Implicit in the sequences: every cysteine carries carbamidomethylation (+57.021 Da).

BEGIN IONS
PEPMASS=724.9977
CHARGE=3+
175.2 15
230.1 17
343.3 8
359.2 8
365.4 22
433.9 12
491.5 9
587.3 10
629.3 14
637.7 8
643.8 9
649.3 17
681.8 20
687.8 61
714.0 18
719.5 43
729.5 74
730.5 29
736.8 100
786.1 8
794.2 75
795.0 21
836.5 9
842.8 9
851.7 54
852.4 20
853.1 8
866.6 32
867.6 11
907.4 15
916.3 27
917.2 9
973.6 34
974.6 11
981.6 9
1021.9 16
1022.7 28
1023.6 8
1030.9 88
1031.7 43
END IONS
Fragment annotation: 736.8 y12 2+, 1030.9 y17 2+, 794.2 y13 2+, 729.5 y6, 687.8 y17 3+, 851.7 y14 2+, 973.6 y16 2+, 866.6 y7, 730.5 y6 isotope, 916.3 y15 2+, 365.4 y6 2+, 714.0 b12-H2O 2+, 175.2 y1, 629.3 y10 2+, 433.9 y7 2+, 867.6 y7 isotope, 981.6 y8, 491.5 y8 2+
Top candidate: INNEDN[Deamidated]SQ[Deamidated]FKDHPTLNER
Probability: 0.40
Also possible: INN[Deamidated]EDN[Deamidated]SQFKDHPTLNER, probability 0.15; IN[Deamidated]NEDN[Deamidated]SQFKDHPTLNER, probability 0.15; INN[Deamidated]EDNSQ[Deamidated]FKDHPTLNER, probability 0.15
Localization is not certain.
Protein: Serine/threonine-protein kinase tousled-like 1 (TLK1, Q9UKI8) | Position in protein: 438-455 | Protein's organism: Homo sapiens

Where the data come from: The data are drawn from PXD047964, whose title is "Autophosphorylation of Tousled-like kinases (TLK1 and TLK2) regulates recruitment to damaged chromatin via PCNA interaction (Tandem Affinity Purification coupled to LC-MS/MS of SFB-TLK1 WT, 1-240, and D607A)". Sample origin: Homo sapiens. Sample details: strain: HEK293T; material: cells; treatment: tandem affinity purification with SFB-TLK1 bait; extract: streptavidin and S-protein affinity purified complexes. The digesting enzyme was trypsin. Mass spectrometer used: Orbitrap Fusion Lumos. Fragment m/z values are accurate only to about 0.5.